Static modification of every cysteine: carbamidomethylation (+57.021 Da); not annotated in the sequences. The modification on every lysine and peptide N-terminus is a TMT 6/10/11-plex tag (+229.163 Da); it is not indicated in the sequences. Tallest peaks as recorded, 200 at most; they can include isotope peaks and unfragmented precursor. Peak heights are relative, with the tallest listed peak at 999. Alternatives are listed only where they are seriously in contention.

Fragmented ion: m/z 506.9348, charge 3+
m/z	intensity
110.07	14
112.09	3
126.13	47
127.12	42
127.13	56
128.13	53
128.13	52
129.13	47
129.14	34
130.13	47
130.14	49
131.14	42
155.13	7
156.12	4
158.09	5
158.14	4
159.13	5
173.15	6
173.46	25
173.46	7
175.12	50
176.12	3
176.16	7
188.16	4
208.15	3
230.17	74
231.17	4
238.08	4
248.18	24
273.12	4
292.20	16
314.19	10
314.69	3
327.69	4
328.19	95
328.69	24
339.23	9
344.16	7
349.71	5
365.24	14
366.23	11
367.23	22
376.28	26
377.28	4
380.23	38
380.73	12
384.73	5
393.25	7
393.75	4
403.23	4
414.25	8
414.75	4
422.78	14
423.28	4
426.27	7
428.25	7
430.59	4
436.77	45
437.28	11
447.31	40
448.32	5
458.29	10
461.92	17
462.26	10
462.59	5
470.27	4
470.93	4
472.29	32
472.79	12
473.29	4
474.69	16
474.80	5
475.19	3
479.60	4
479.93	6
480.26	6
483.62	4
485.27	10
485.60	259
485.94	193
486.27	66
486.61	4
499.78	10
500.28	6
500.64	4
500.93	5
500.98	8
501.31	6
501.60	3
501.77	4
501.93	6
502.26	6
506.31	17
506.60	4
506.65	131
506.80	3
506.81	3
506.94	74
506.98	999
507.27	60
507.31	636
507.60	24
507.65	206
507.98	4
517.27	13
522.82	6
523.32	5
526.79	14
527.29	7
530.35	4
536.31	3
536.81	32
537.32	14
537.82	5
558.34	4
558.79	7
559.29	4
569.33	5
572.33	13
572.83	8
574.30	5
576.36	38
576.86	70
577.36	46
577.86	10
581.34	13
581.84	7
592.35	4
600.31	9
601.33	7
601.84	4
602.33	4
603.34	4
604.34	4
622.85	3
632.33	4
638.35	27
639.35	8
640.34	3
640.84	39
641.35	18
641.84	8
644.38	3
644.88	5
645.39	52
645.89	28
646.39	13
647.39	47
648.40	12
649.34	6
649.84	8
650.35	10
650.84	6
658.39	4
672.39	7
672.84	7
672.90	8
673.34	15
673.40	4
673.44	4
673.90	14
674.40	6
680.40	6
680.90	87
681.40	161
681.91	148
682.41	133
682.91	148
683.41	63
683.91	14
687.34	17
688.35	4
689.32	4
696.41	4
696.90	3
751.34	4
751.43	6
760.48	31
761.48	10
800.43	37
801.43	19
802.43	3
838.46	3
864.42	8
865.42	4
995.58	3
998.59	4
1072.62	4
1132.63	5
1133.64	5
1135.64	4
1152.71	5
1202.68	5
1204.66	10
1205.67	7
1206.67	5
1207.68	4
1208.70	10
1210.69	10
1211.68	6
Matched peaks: y(1) +R = 175.12, y(3) +LD = 403.23, y(4) +N = 517.27, y(6) +SM(ox) = 751.34, y(7) +L = 864.42, b(4)(2+) = 328.19, b(5)(2+) +L = 384.73, b(6)(2+) +S = 428.25, b(7)(2+) +M(ox) = 501.77, b(8)(2+) +N = 558.79, b(10)(2+) +LD = 672.84, y(1)-17 = 158.09, y(2)-17 = 273.12, y(5)-64 = 600.31, y(6)-64 = 687.34, y(7)-64 = 800.43, b(2)-17 = 426.27, b(4)-17 = 638.35, b(5)-17 = 751.43, b(6)-17 = 838.46, precursor-64(3+) = 485.60, precursor-18(3+) = 500.93, precursor(3+) = 506.94, immonium R-17 = 112.09, cleaved tag = 230.17, reporter = 126.13, reporter = 127.12, reporter = 127.13, reporter = 128.13, reporter = 128.13, reporter = 129.13, reporter = 129.14, reporter = 130.13, reporter = 130.14, reporter = 131.14, y(1) iso1 = 176.12, cleaved tag iso1 = 231.17, b(4)(2+) iso1 = 328.69, precursor-64(3+) iso1 = 485.94, precursor-64(3+) iso2 = 486.27, precursor-64(3+) iso3 = 486.61, precursor(3+) iso1 = 507.27, precursor(3+) iso2 = 507.60, b(8)(2+) iso1 = 559.29, b(4)-17 iso1 = 639.35, y(6)-64 iso1 = 688.35, y(7)-64 iso1 = 801.43, y(7) iso1 = 865.42
Plausible peptides:
1. RGPDLSM(ox)NLDR (90%)
Mods: oxidation on M7
Intensity explained: 28%
From protein: Testis-specific serine kinase substrate (TSKS, Q9UJT2)
Order not fixed by the main ion series: R1-D4, L9-D10

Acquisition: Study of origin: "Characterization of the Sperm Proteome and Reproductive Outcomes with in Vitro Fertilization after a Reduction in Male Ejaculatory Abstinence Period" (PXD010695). This sample is of Homo sapiens origin. Recorded for this sample: material: sperm from semen; clinical group: normal. Proteins were subjected to digestion with trypsin. Instrument: Orbitrap Fusion; fragmentation: HCD.